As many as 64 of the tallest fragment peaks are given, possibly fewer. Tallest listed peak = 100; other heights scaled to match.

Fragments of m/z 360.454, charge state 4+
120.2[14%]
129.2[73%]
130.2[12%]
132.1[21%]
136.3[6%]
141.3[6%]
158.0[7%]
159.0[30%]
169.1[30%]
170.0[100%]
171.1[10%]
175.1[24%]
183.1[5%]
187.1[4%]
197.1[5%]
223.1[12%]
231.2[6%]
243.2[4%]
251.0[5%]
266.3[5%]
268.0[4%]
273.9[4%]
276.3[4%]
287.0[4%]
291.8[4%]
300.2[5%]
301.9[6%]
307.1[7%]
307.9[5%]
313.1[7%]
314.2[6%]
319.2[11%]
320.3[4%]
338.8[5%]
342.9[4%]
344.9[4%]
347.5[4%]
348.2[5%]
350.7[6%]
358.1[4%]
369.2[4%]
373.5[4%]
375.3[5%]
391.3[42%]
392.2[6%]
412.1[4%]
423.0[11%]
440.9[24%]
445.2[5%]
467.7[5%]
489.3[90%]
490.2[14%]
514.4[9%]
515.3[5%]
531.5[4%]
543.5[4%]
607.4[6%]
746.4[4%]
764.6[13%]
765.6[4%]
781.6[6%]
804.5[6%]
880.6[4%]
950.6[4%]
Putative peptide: WFKPVSYTVRR (confidence 0.99)
Modifications: none | Elemental formula: C69H103N19O15 | Matched intensity: 32% | Backbone bonds with an ion: 4 of 10 | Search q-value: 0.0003 | Order not fixed by the main ion series: W1-K3, S6-R10
Annotated peaks: y1 = 175.1 | y6^2 = 391.3 | y7 = 880.6 | y7^2 = 440.9 | y8^2 = 489.3 | y4-17 = 514.4 | b3-17 = 445.2 | F immonium = 120.2 | W immonium = 159.0

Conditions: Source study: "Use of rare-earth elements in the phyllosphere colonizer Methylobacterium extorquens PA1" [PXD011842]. The sample analysed here came from Methylorubrum extorquens PA1. Sample conditions: strain: PA1; material: bacterial cells; setting: in planta (Arabidopsis thaliana phyllosphere). The proteins were cleaved with trypsin. Precursors were fragmented using HCD; instrument: Orbitrap Fusion. MS2 resolution: low (0.5 m/z tolerance).